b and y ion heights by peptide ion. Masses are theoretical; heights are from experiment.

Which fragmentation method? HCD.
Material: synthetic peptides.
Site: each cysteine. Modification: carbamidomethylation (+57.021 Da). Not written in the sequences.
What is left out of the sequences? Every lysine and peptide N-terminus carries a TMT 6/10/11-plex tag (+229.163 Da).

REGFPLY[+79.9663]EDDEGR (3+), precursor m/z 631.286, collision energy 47
> 361.183 (rel. int. 100) "y3"
> 232.140 (rel. int. 81) "y2"
> 408.732 (rel. int. 71) "b5(2+)"
> 175.119 (rel. int. 51) "y1"
> 476.210 (rel. int. 48) "y4"
> 286.671 (rel. int. 43) "b3(2+)"
> 360.206 (rel. int. 28) "b4(2+)"
> 465.274 (rel. int. 26) "b6(2+)"
> 591.237 (rel. int. 22) "y5"
> 719.404 (rel. int. 22) "b4"
> 720.279 (rel. int. 19) "y6"
> 193.639 (rel. int. 18) "b1(2+)"
> 572.335 (rel. int. 17) "b3"
> 258.161 (rel. int. 15) "b2(2+)"
> 386.271 (rel. int. 12) "b1"
> 963.309 (rel. int. 11) "y7"
> 586.789 (rel. int. 7) "b7(2+)"
> 1076.393 (rel. int. 7) "y8"
> 515.314 (rel. int. 6) "b2"
> 929.541 (rel. int. 5) "b6"
> 708.824 (rel. int. 4) "b9(2+)"
> 1173.446 (rel. int. 3) "y9"
> 651.310 (rel. int. 2) "b8(2+)"
> 816.457 (rel. int. 2) "b5"

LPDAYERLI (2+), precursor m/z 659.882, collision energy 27
> 343.254 (rel. int. 100) "b1"
> 555.334 (rel. int. 69) "b3"
> 764.430 (rel. int. 68) "y6"
> 976.510 (rel. int. 67) "y8"
> 537.793 (rel. int. 37) "b7(2+)"
> 594.335 (rel. int. 16) "b8(2+)"
> 401.287 (rel. int. 14) "y3"
> 918.477 (rel. int. 10) "b6"
> 789.434 (rel. int. 8) "b5"
> 626.371 (rel. int. 7) "b4"
> 488.759 (rel. int. 4) "y8(2+)"
> 245.186 (rel. int. 3) "y2"
> 132.102 (rel. int. 1) "y1"

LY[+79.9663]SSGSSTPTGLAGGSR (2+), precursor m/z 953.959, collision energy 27
> 815.437 (rel. int. 100) "y9"
> 447.231 (rel. int. 35) "y5"
> 916.485 (rel. int. 28) "y10"
> 586.284 (rel. int. 27) "b2"
> 1092.481 (rel. int. 27) "b8"
> 343.254 (rel. int. 24) "b1"
> 376.194 (rel. int. 24) "y4"
> 1003.517 (rel. int. 21) "y11"
> 1460.687 (rel. int. 21) "b12"
> 1147.570 (rel. int. 20) "y13"
> 617.337 (rel. int. 19) "y7"
> 904.401 (rel. int. 18) "b6"
> 1531.724 (rel. int. 17) "b13"
> 760.348 (rel. int. 16) "b4"
> 175.119 (rel. int. 15) "y1"
> 319.172 (rel. int. 13) "y3"
> 1564.664 (rel. int. 13) "y16"
> 673.316 (rel. int. 11) "b3"